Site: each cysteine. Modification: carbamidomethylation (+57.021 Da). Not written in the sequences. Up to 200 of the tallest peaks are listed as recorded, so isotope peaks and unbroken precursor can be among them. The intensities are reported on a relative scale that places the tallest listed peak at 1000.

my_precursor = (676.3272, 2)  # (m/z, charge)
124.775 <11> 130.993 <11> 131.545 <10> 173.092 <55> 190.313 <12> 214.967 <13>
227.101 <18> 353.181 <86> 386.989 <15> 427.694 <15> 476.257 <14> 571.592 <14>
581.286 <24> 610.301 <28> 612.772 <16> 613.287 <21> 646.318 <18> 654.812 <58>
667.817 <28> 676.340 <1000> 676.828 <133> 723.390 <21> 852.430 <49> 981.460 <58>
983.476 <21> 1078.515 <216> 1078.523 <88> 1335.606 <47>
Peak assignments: 610.301 -> y5, 723.390 -> y6, 852.430 -> y7, 981.460 -> y8, 1078.515 -> y9, 173.092 -> b2, 581.286 -> y10-H2O 2+, 353.181 -> b4-H2O, 667.817 -> precursor-NH3 2+
Peptide matches:
  TATPEEINSAYR (99%)
Mods: none | Formula: C57H90N16O22 | Mass error: -1.3 ppm | Explained intensity: 27% | Observed mass: 1350.640 Da | Order not fixed by the main ion series: T1-A2, N8-R12

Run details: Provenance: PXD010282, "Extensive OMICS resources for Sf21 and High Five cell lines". The study covers Spodoptera frugiperda and Trichoplusia ni. Sample details: strain: High Five; material: cells; extract: tryptic peptides, high pH reversed-phase prefractionated; method: MaxQuant Andromeda peak list, HCD FTMS. Proteins were cut into peptides with trypsin. Fragment peaks have been charge-reduced to 1+ wherever their charge could be determined.